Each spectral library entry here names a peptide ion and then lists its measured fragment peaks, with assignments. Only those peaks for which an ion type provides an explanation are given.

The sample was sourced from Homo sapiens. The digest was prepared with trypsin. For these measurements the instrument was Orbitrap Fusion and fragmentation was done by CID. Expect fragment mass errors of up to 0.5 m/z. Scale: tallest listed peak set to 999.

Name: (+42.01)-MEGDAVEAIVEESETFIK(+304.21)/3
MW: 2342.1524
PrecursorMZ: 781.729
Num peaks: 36
282.73 83 y2(2+)
451.30 875 y1
452.25 105 y1+i
475.11 63 b4
546.23 256 b5
547.22 44 b5+i
564.39 999 y2
565.38 183 y2+i
579.38 86 y7(2+)
644.02 183 y8(2+)
645.25 368 b6
646.28 124 b6+i
693.46 147 y9(2+) or y3-H2O
711.51 107 y3
712.42 45 y3+i
749.89 184 y10(2+)
757.39 64 b14-H2O(2+)
816.98 78 b15(2+)
841.08 129 y12-H2O(2+)
845.33 153 b8
846.33 55 b8+i
850.22 493 y12(2+)
881.59 499 b16-H2O(2+)
890.58 258 b16(2+) or y13-H2O(2+)
899.64 214 y13(2+)
935.43 133 y14(2+)
947.16 332 b17(2+)
958.43 197 b9
959.38 77 b9+i
1021.15 187 y16(2+)
1057.53 236 b10
1058.48 89 b10+i
1085.84 151 y17(2+)
1186.60 64 b11
1315.48 44 b12
1761.79 42 b16-H2O
ID confidence: 98%